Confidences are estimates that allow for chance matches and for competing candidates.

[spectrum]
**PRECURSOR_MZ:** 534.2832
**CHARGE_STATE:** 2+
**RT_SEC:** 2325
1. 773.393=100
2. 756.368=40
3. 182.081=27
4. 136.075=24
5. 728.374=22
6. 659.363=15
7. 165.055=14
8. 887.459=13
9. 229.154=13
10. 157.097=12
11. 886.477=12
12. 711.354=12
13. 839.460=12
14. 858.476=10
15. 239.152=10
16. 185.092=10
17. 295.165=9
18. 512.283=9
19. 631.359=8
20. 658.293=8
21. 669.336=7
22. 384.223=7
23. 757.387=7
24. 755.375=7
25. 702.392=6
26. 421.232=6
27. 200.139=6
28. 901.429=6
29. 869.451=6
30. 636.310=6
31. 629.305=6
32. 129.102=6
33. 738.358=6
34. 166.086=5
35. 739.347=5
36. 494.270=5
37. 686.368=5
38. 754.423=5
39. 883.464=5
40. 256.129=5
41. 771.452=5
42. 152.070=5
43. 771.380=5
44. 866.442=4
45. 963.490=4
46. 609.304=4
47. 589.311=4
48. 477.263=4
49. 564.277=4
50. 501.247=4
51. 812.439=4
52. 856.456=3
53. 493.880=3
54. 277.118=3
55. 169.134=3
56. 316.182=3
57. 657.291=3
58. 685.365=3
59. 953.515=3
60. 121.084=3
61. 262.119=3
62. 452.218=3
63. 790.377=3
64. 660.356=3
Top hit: SPAKQFNIY
ID confidence: 99%
Modifications: none; Calculated mass: 1066.5447 Da; Precursor mass error: +6.6 ppm; Bond coverage: 6 of 8; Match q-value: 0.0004; Taxon: Homo sapiens
Identified fragments:
* 136.075 = immonium Y
* 157.097 = a2
* 182.081 = y1
* 185.092 = b2
* 200.139 = AK internal
* 256.129 = b3
* 262.119 = FN internal
* 295.165 = y2
* 384.223 = b4
* 494.270 = b5-18
* 512.283 = b5
* 755.375 = b7-18
* 756.368 = b7-17
* 773.393 = b7
* 866.442 = y7-17
* 869.451 = b8-17
* 883.464 = y7
* 886.477 = b8
* 963.490 = y8-17

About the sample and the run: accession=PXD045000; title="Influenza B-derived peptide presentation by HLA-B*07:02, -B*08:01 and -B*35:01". Material from Homo sapiens was analysed. Sample details: strain: C1R.B*35:01; material: B-lymphoblastoid cells; genotype: transfected with HLA-B*35:01; treatment: uninfected; extract: HLA class I peptides immunopurified with W6/32 antibody; fraction: pool 6. No digest: the peptides were measured without adding a protease. Spectra from Q Exactive.